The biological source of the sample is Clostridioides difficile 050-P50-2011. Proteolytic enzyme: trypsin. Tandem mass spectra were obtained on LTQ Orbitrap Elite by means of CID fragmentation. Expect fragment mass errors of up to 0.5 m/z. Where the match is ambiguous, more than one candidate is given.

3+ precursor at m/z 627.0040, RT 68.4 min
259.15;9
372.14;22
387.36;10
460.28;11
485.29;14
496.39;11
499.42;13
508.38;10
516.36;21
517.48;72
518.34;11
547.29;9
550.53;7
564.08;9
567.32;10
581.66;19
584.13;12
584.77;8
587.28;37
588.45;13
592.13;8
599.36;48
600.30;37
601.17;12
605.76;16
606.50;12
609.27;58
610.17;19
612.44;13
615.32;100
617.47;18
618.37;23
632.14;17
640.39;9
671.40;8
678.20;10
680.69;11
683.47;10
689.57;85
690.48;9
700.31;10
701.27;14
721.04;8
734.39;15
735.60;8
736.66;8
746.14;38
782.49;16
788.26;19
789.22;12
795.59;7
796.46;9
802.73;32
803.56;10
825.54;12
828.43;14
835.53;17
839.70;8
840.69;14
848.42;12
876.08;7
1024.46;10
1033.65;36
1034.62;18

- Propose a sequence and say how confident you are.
  QM[+15.9949]LLDTKPTTFAELVR
Certainty: 99%

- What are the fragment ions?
  259.15 -> b2-NH3 or y4^2 | 372.14 -> b3-NH3 | 387.36 -> y3 | 485.29 -> b4-NH3 | 516.36 -> y4 | 517.48 -> y9^2 | 581.66 -> y10^2 | 584.77 -> y15^3 | 587.28 -> y5 | 588.45 -> y5 13C | 599.36 -> b5-H2O | 617.47 -> b5 | 632.14 -> y11^2 | 689.57 -> y12^2 | 700.31 -> b6-H2O | 701.27 -> b6-NH3 | 734.39 -> y6 | 746.14 -> y13^2 | 802.73 -> y14^2 | 828.43 -> b7-H2O | 835.53 -> y7 | 876.08 -> y15^2 | 1033.65 -> y9 | 1034.62 -> y9 13C

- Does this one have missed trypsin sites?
  Missed sites: 0.

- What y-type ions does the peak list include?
  y3, y4, y5, y6, y7, y9, y10, y11, y12, y13, y14 and y15.

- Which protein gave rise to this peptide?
  DNA polymerase III PolC-type (polC, A0A9P3WRU0), residues 1152 to 1167 (shared; other genes: 2).

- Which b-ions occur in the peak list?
  b5.